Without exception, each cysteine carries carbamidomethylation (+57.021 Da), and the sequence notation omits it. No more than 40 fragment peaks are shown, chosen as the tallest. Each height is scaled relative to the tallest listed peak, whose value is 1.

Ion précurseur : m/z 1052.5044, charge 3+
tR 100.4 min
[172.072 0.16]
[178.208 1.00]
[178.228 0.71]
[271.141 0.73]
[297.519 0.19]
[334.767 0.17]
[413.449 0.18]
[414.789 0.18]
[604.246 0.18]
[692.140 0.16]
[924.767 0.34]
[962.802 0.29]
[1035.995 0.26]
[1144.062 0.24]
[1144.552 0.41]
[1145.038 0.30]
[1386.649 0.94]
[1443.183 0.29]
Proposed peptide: NGVLPDCLTDGSDVVSDLEHEEMK[GG]ILR [toss-up, 60%]
Peak labels:
[172.072 0.16] b2
[178.208 1.00] none
[178.228 0.71] none
[271.141 0.73] b3
[297.519 0.19] none
[334.767 0.17] none
[413.449 0.18] none
[414.789 0.18] none
[604.246 0.18] none
[692.140 0.16] none
[924.767 0.34] none
[962.802 0.29] none
[1035.995 0.26] y17^2+
[1144.062 0.24] y19^2+
[1144.552 0.41] none
[1145.038 0.30] none
[1386.649 0.94] y23^2+
[1443.183 0.29] y24^2+

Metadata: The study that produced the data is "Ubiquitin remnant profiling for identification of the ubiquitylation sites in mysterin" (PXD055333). Sample organism: Homo sapiens. Enzyme: trypsin. Acquisition: HCD on Orbitrap Fusion Lumos.